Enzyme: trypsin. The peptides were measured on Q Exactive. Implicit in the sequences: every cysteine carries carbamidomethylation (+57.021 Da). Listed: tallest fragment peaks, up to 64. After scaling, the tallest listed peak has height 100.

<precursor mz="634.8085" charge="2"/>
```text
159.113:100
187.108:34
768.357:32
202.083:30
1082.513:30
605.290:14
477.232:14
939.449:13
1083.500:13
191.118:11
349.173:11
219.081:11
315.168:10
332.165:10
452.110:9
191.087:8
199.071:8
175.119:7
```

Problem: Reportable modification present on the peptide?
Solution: No, none.

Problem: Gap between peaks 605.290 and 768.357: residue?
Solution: A residue mass of 163.063, that of tyrosine (Y), matches the observed gap of 163.067.

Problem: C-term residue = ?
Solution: Lysine, written K.

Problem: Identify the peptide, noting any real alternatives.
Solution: SVSNLYQQSDK, 99%

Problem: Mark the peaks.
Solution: 349.173 y3; 477.232 y4; 605.290 y5; 768.357 y6; 1082.513 y9; 187.108 b2; 159.113 a2; 202.083 int(SN); 315.168 int(SNL)